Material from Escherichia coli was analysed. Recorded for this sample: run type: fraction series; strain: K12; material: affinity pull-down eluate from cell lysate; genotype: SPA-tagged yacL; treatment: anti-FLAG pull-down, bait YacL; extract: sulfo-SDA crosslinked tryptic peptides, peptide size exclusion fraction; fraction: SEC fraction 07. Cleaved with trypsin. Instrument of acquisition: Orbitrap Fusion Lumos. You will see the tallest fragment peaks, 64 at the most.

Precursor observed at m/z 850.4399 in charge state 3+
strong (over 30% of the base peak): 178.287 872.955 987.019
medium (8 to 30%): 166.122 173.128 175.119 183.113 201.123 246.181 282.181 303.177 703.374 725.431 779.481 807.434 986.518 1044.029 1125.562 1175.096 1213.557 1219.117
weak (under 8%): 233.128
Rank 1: LSVYDNLMAVLQIRDDLSAEQR
Match confidence: probable
Modifications: none
Molecular formula: C109H181N31O37S
Monoisotopic mass: 2548.2955 Da
Error: +0.9 ppm
Taxon: Escherichia coli
Neutral mass: 2548.298 Da
Stretches of unproven order: L1-S2, N6-L7, A9-D16, L17-E20
Labelled peaks: y1 (175.12), y2 (303.18), y6 (703.37), y14++ (807.43), y15++ (872.96), y17++ (986.52), y18++ (1044.03), y19++ (1125.56), y20++ (1175.10), b2 (201.12), b2-H2O (183.11), b3-H2O (282.18), a2 (173.13), y17++ isotope (987.02)